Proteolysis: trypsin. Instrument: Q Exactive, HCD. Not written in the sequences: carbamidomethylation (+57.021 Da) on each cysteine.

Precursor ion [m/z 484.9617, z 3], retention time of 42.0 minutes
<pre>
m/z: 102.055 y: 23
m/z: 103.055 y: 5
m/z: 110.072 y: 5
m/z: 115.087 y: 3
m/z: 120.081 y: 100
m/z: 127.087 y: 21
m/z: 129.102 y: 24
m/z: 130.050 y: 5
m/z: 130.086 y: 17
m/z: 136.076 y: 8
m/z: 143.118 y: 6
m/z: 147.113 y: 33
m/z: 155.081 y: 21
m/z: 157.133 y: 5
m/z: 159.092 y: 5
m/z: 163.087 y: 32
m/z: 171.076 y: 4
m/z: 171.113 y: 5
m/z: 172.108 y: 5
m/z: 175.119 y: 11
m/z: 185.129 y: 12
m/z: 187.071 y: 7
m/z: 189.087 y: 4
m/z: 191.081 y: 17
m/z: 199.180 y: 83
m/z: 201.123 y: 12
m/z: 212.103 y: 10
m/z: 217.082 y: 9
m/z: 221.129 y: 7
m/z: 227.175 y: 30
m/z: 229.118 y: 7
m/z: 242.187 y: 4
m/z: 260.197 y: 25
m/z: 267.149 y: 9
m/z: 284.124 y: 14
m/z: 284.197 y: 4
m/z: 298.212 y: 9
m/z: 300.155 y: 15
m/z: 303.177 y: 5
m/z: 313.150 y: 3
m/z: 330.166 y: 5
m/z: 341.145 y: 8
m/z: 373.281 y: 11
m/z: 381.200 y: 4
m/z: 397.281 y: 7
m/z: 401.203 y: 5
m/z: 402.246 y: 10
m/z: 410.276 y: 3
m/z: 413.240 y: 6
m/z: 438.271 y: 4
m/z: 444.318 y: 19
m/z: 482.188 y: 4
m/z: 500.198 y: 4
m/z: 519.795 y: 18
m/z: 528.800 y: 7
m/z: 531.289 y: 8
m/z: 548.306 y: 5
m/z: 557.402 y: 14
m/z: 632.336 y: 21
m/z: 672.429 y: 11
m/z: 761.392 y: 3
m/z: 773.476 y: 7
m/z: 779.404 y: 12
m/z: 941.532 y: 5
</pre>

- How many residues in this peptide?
  14 residues.

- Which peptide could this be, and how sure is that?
  LILGPGETDIALLK, 99%

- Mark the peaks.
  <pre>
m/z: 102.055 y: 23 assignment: Imm-E
m/z: 103.055 y: 5 assignment: unknown
m/z: 110.072 y: 5 assignment: unknown
m/z: 115.087 y: 3 assignment: unknown
m/z: 120.081 y: 100 assignment: unknown
m/z: 127.087 y: 21 assignment: unknown
m/z: 129.102 y: 24 assignment: y1-H2O
m/z: 130.050 y: 5 assignment: unknown
m/z: 130.086 y: 17 assignment: y1-NH3
m/z: 136.076 y: 8 assignment: unknown
m/z: 143.118 y: 6 assignment: unknown
m/z: 147.113 y: 33 assignment: y1
m/z: 155.081 y: 21 assignment: unknown
m/z: 157.133 y: 5 assignment: unknown
m/z: 159.092 y: 5 assignment: unknown
m/z: 163.087 y: 32 assignment: unknown
m/z: 171.076 y: 4 assignment: unknown
m/z: 171.113 y: 5 assignment: unknown
m/z: 172.108 y: 5 assignment: unknown
m/z: 175.119 y: 11 assignment: unknown
m/z: 185.129 y: 12 assignment: unknown
m/z: 187.071 y: 7 assignment: unknown
m/z: 189.087 y: 4 assignment: unknown
m/z: 191.081 y: 17 assignment: unknown
m/z: 199.180 y: 83 assignment: a2
m/z: 201.123 y: 12 assignment: unknown
m/z: 212.103 y: 10 assignment: int. GPG
m/z: 217.082 y: 9 assignment: unknown
m/z: 221.129 y: 7 assignment: unknown
m/z: 227.175 y: 30 assignment: b2
m/z: 229.118 y: 7 assignment: unknown
m/z: 242.187 y: 4 assignment: y2-H2O
m/z: 260.197 y: 25 assignment: y2
m/z: 267.149 y: 9 assignment: unknown
m/z: 284.124 y: 14 assignment: int. PGE
m/z: 284.197 y: 4 assignment: int. ILG
m/z: 298.212 y: 9 assignment: int. IAL
m/z: 300.155 y: 15 assignment: int. DIA
m/z: 303.177 y: 5 assignment: unknown
m/z: 313.150 y: 3 assignment: unknown
m/z: 330.166 y: 5 assignment: int. TDI
m/z: 341.145 y: 8 assignment: int. GPGE
m/z: 373.281 y: 11 assignment: y3
m/z: 381.200 y: 4 assignment: unknown
m/z: 397.281 y: 7 assignment: b4
m/z: 401.203 y: 5 assignment: int. TDIA
m/z: 402.246 y: 10 assignment: unknown
m/z: 410.276 y: 3 assignment: unknown
m/z: 413.240 y: 6 assignment: int. DIAL
m/z: 438.271 y: 4 assignment: unknown
m/z: 444.318 y: 19 assignment: y4
m/z: 482.188 y: 4 assignment: unknown
m/z: 500.198 y: 4 assignment: int. PGETD
m/z: 519.795 y: 18 assignment: y10-H2O^2
m/z: 528.800 y: 7 assignment: y10^2
m/z: 531.289 y: 8 assignment: unknown
m/z: 548.306 y: 5 assignment: y11-H2O^2
m/z: 557.402 y: 14 assignment: y5
m/z: 632.336 y: 21 assignment: unknown
m/z: 672.429 y: 11 assignment: y6
m/z: 761.392 y: 3 assignment: unknown
m/z: 773.476 y: 7 assignment: y7
m/z: 779.404 y: 12 assignment: unknown
m/z: 941.532 y: 5 assignment: y9-H2O
</pre>

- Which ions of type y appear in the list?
  y1, y2, y3, y4, y5, y6, y7 and y10.